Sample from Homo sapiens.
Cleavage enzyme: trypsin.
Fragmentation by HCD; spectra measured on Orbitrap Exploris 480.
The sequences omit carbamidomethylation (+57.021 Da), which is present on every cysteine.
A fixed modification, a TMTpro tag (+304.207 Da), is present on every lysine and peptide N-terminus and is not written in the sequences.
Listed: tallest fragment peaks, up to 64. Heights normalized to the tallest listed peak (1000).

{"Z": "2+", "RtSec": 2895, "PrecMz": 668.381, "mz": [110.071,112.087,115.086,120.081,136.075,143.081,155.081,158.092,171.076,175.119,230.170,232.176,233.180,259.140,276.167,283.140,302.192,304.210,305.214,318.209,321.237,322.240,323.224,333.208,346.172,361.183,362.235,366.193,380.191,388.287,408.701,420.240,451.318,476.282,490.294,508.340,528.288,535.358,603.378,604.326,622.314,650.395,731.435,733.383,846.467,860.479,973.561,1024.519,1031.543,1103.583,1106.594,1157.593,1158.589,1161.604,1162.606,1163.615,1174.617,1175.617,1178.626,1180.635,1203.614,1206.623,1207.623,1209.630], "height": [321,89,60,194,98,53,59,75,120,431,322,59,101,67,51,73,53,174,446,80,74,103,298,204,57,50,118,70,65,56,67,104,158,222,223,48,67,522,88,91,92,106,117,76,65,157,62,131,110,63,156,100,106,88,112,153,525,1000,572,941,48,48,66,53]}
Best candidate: GQLQELSTR 0.99
Calculated mass: 1334.7479 Da
Bond coverage: 8 of 8
Protein: Microtubule-actin cross-linking factor 1, isoforms 6/7 (MACF1, O94854)
Protein's organism: Homo sapiens
Order not fixed by the main ion series: none
Peak labels: 112.09 [R-NH3 immonium], 158.09 [y(1)-NH3], 175.12 [y(1)], 259.14 [y(2)-NH3], 276.17 [y(2)], 305.21 [intact tag], 346.17 [y(3)-NH3], 362.24 [b(1)], 476.28 [y(4)], 490.29 [b(2)], 603.38 [b(3)], 731.44 [b(4)], 733.38 [y(6)], 846.47 [y(7)], 860.48 [b(5)], 973.56 [b(6)]